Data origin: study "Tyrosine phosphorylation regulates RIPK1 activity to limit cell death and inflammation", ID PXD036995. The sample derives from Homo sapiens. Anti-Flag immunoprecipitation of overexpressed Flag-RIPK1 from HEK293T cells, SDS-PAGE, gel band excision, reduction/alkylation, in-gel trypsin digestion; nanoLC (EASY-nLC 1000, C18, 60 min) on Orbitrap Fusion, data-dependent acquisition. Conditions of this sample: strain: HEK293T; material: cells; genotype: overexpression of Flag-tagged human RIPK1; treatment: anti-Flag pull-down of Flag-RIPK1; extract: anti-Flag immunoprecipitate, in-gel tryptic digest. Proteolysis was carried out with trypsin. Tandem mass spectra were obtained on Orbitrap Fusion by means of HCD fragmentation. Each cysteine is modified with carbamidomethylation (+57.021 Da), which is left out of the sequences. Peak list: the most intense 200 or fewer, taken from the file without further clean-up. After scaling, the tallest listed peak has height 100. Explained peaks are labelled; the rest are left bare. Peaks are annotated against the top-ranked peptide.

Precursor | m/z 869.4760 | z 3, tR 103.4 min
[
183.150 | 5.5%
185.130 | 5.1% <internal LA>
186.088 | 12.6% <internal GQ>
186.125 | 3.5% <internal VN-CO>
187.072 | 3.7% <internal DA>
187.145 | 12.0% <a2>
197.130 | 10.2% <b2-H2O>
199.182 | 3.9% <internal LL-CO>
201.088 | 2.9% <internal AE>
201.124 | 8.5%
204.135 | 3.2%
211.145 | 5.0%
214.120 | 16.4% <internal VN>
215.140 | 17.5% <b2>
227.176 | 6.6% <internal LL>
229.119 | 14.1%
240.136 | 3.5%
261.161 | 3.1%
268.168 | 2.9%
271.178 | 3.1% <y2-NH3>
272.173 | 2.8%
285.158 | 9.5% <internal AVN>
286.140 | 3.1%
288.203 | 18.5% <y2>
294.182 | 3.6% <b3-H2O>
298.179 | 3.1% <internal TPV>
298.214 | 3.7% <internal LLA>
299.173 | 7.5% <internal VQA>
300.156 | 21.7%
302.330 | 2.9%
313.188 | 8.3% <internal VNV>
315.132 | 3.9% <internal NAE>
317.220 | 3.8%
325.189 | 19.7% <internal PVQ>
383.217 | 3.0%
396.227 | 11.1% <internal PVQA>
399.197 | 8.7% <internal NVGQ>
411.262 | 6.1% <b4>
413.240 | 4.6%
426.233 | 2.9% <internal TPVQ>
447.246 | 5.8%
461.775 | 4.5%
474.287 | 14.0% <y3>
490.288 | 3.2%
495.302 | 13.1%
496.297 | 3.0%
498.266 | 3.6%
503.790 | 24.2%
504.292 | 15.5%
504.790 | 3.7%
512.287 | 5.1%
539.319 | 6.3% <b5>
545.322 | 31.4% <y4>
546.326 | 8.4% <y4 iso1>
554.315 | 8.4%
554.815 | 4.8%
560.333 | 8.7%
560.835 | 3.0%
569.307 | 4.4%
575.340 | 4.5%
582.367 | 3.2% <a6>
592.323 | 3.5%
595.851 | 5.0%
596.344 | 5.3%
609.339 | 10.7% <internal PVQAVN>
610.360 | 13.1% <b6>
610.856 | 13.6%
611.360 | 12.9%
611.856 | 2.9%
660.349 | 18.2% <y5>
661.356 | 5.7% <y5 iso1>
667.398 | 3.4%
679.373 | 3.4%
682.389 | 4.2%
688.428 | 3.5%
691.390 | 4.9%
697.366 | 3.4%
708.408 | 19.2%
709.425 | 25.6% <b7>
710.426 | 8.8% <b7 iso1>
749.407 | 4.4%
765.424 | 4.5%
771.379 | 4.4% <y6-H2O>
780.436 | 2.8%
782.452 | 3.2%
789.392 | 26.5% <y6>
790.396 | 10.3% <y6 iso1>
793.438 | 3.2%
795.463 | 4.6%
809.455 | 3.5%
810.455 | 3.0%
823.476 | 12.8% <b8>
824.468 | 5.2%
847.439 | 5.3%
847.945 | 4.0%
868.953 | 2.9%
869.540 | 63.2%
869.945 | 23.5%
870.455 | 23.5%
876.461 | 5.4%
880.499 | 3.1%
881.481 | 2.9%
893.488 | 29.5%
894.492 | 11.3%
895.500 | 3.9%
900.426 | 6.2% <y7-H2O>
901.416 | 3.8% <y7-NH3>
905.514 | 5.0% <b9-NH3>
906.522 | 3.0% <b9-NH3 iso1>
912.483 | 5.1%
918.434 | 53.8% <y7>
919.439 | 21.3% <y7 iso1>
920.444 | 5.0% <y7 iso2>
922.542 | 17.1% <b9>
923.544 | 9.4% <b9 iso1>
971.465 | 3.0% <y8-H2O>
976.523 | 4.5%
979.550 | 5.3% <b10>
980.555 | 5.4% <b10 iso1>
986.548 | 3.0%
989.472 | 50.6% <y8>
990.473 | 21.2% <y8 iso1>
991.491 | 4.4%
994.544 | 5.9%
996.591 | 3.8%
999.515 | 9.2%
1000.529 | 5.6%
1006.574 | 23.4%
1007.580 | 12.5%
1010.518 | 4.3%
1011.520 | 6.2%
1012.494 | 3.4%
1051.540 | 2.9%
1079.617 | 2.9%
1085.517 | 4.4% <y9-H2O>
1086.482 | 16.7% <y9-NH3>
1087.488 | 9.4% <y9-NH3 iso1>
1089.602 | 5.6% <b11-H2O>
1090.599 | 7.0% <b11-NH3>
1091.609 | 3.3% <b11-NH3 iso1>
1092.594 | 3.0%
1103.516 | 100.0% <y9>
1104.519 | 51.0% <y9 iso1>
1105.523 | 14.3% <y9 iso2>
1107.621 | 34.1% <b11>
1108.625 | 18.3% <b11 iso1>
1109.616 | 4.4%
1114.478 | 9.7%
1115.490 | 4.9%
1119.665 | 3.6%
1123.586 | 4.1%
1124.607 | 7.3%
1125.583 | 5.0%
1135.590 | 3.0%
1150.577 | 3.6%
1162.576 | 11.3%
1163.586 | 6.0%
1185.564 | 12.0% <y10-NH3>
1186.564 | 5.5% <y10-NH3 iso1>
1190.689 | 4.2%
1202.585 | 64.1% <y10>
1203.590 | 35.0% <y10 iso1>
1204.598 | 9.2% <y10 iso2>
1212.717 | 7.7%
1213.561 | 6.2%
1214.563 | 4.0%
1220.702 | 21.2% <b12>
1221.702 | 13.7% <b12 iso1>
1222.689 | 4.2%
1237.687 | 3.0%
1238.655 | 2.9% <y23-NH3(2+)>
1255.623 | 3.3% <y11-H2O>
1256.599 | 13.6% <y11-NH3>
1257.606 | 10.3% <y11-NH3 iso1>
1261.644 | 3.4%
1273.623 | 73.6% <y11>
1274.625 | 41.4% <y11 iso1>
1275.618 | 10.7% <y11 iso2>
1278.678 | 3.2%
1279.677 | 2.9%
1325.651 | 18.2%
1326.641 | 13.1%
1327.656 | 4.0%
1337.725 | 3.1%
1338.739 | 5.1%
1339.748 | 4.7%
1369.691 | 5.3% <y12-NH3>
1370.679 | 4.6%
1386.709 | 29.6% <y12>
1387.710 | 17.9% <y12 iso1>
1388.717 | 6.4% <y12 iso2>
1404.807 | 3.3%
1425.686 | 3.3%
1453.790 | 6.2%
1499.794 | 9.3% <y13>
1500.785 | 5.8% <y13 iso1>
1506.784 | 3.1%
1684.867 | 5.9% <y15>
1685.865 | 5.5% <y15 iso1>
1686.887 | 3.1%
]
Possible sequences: {"ITPVQAVNVGQLLAVNAEEDAWLR": 0.99}
PTMs: none
Molecular formula: C116H188N32O36
Theoretical neutral mass: 2605.3864 Da
Error: +7.6 ppm
Share of listed intensity explained: 62%
Bond coverage: 20 of 23
Protein: Tudor domain-containing protein 7 (TDRD7, Q8NHU6)
Neutral mass: 2605.406 Da